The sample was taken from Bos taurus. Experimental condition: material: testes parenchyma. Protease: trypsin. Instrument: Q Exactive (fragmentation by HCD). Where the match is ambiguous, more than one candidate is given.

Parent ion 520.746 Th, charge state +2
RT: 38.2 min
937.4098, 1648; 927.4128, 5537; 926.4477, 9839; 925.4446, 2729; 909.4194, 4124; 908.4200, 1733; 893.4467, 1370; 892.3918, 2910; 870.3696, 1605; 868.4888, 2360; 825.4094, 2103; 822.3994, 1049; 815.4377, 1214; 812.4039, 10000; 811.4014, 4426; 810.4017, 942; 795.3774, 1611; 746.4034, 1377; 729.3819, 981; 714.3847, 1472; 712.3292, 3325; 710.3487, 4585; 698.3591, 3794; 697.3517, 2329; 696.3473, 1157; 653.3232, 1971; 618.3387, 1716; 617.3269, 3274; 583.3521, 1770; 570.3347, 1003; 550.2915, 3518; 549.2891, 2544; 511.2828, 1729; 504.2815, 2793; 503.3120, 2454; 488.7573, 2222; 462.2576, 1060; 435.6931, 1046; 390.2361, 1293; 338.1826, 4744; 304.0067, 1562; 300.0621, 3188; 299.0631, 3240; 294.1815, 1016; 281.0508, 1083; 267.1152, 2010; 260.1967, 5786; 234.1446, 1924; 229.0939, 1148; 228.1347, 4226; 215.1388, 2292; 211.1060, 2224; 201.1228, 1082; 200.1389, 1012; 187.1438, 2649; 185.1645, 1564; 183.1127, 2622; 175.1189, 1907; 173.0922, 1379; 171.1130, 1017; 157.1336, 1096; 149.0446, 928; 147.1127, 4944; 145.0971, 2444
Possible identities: {"LGC(+57.02)GSLDYR": "highly likely, 90%"}
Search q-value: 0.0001; Protein match: Pitrilysin metalloproteinase 1 (PITRM1, F1MFA3); Location: 623-631; Organism: Bos taurus; Stretches of unproven order: L1-G2, S5-D7
Annotation:
m/z 175.12: y1+
m/z 338.18: y2+
m/z 653.32: y5+
m/z 710.35: y6+
m/z 870.37: y7+
m/z 435.69: y7++
m/z 171.11: b2+